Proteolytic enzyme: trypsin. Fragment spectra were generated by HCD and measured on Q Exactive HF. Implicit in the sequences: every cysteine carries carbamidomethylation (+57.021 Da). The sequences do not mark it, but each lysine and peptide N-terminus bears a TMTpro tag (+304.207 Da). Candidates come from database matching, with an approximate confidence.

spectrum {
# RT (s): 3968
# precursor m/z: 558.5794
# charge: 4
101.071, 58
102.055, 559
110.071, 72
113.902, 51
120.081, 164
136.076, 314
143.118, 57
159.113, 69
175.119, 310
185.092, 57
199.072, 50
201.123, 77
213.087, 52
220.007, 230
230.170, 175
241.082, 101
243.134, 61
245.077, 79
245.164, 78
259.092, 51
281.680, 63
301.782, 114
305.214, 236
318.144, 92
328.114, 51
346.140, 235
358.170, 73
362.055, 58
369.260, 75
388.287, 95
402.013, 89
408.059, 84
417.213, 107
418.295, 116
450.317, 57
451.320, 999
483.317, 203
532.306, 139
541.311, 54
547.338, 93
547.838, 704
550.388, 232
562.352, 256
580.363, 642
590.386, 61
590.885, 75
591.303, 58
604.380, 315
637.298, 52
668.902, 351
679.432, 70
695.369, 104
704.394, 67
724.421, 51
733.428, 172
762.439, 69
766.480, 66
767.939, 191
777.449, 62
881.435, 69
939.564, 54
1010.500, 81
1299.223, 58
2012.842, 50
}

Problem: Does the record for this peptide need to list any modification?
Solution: None.

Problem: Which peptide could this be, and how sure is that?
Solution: KVEEIEESVEK [0.99]

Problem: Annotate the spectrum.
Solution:
  451.32 y1+
  580.36 y2+
  679.43 y3+
  369.26 b1++
  483.32 b3++
  547.84 b4++
  604.38 b5++
  668.90 b6++
  733.43 b7++
  562.35 y2-H2O+
  281.68 y2-H2O++
  724.42 b7-H2O++
  767.94 b8-H2O++
  241.08 internal-EE-H2O
  243.13 internal-EI
  259.09 internal-EE
  102.06 immonium E
  305.21 whole tag

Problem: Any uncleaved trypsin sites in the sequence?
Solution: The count is 1, after K1.

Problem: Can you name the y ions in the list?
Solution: y1, y2 and y3.